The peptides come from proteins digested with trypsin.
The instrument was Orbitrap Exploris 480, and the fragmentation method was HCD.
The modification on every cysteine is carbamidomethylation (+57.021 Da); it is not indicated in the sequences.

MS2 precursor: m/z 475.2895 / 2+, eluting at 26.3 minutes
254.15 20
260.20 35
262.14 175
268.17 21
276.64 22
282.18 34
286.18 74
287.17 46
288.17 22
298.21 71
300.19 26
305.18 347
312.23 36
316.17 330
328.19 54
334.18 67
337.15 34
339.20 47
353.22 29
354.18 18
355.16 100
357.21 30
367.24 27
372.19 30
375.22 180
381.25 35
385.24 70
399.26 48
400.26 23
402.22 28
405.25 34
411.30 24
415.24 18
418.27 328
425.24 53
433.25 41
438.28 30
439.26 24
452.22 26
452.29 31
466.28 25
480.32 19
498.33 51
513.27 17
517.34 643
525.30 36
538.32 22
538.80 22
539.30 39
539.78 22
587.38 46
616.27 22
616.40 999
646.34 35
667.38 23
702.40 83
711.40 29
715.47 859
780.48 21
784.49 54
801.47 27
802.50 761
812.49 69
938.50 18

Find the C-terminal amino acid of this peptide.
K, lysine.

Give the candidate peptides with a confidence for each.
FSVVVLSAK (99%)

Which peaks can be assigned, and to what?
y3 (305.18), y4 (418.27), y5 (517.34), y6 (616.40), y7 (715.47), y8 (802.50), b3 (334.18), b4 (433.25), y3-H2O (287.17), y4-H2O (400.26), y6-NH3²⁺ (300.19), y8-H2O (784.49), b3-H2O (316.17), b4-H2O (415.24), a4 (405.25), precursor-H2O²⁺ (466.28), internal SVV-H2O (268.17), internal SVV (286.18), internal VVV (298.21), internal VVL (312.23), internal SVVV (385.24), internal VVLS (399.26), internal VVVL (411.30)
Probable second peptide in the scan: QKDPETGKPLVDLVLDK, charge 4, m/z 474.52; its peaks: y2 (262.14), b3 (372.19), y3 (375.22), y5 (587.38), y6 (702.40), y7 (801.47)